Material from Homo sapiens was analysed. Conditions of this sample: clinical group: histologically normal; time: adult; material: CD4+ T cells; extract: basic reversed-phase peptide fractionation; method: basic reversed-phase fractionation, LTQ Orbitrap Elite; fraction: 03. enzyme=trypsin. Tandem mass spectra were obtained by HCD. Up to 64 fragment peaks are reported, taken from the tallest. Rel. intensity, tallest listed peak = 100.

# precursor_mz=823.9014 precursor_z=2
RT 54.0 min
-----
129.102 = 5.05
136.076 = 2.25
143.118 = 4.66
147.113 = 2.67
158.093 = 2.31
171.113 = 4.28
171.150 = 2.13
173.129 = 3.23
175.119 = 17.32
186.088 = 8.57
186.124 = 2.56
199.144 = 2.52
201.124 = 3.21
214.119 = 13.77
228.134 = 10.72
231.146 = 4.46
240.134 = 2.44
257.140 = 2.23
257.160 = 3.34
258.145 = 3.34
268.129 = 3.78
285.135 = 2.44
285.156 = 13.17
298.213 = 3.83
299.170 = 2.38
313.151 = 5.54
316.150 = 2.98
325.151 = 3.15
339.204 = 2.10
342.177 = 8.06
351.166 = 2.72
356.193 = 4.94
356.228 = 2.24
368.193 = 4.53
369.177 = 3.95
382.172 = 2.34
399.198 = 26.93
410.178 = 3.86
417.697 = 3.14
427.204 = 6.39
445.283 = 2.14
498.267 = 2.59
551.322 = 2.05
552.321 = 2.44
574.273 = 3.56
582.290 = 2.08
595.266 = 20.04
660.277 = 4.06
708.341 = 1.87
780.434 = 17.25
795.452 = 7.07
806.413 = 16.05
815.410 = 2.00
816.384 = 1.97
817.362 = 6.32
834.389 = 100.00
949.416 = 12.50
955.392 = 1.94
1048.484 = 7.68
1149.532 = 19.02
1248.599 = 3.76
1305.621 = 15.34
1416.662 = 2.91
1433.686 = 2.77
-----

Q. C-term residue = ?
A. Arginine (R)

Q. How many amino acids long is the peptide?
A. It contains 14 residues.

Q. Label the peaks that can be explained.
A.
136.08  imm(Y)
158.09  y1-NH3
173.13  VT-CO internal
175.12  y1
186.09  QG internal
186.12  a2
201.12  VT internal
214.12  b2
228.13  VQ internal
240.13  GVT-H2O internal
257.14  FH-CO internal
258.15  GVT internal
285.14  FH internal
285.16  VQG internal
316.15  TVD internal
325.15  b3-NH3
342.18  b3
382.17  b4-NH3
399.20  b4
410.18  y3-NH3
427.20  y3
498.27  b5
574.27  y4
582.29  b6-NH3
660.28  PYFHD internal
708.34  y12-H2O 2+
816.38  y6-H2O
817.36  y6-NH3
834.39  y6
949.42  y7
1048.48  y8
1149.53  y9
1248.60  y10
1305.62  y11
1416.66  y12-NH3
1433.69  y12

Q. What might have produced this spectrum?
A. [Carbamyl]-AVQGVTVDPYFHDR (confidence 0.99)

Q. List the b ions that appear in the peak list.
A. b2, b3, b4 and b5.

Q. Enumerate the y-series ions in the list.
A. y1, y3, y4, y6, y7, y8, y9, y10, y11 and y12.

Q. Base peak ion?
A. At m/z 834.389: y6, corresponding to the last 6 residues (PYFHDR), charge 1+.